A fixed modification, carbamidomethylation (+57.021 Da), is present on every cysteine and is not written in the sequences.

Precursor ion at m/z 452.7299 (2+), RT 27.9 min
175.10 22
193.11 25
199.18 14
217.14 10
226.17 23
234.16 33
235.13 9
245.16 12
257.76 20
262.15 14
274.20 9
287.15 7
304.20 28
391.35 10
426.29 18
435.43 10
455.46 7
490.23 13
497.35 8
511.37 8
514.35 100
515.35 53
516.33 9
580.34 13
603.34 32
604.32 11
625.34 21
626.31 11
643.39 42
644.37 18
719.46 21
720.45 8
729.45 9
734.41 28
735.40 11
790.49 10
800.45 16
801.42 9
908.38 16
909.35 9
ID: WDIVESR
Match confidence: very likely, 90%
Runners-up: NFEPIER [long shot, 5%]
Modifications: none
Precursor error: +0.2 ppm
Share of listed intensity explained: 42%
Bonds covered: 5 of 6
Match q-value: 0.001
Assignments, assuming the first: 514.35 b4; 643.39 b5; 603.34 y5; 175.10 y1; 625.34 b5-H2O; 644.37 b5 13C; 262.15 y2; 490.23 y4; 245.16 y2-NH3; 626.31 b5-H2O 13C; 604.32 y5 13C; 274.20 a2; 497.35 b4-NH3

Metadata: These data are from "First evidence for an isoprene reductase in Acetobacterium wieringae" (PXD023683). Sample details: organism: enrichment culture (Acetobacterium wieringae and Comamonas sp.); material: cells; medium: H2/bicarbonate minimal medium; treatment: isoprene; time: 10 days. Protein cleavage by trypsin. Note that the data were acquired on Orbitrap Fusion Lumos with HCD fragmentation. Fragment masses are of low resolution, good to about 0.5 m/z.